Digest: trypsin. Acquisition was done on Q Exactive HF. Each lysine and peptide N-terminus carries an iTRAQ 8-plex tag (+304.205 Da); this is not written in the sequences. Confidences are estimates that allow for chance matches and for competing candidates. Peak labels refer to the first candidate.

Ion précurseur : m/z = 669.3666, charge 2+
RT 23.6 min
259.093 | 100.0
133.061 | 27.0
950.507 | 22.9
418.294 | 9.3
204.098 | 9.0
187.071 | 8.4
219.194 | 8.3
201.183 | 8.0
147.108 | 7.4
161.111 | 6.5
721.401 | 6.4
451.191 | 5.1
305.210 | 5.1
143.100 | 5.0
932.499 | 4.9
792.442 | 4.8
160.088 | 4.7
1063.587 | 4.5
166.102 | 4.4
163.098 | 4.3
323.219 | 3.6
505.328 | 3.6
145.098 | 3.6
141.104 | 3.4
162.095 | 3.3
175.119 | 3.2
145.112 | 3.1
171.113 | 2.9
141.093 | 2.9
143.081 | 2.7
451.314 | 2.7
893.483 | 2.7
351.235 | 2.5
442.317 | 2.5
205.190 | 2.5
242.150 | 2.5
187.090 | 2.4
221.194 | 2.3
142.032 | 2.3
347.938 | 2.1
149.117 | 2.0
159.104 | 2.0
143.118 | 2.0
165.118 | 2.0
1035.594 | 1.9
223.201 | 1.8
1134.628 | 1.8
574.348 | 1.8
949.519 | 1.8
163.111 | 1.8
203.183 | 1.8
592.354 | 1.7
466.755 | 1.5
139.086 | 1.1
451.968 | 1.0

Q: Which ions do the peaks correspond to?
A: y1 = 133.061; y2 = 204.098; b1 = 418.294; b2 = 505.328; b3 = 592.354; b4 = 721.401; b5 = 792.442; b6 = 893.483; b7 = 950.507; b8 = 1063.587; b9 = 1134.628; y2-NH3 = 187.071; b3-H2O = 574.348; b7-H2O = 932.499; a8 = 1035.594; internal GLA = 242.150; intact tag = 305.210

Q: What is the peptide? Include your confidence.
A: LSSEATGLAAN (very high, 99%)

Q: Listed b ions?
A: b1, b2, b3, b4, b5, b6, b7, b8 and b9.

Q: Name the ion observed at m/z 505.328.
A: m/z 505.328 is assigned as b2, that is, the first 2 residues (LS), charge 1+.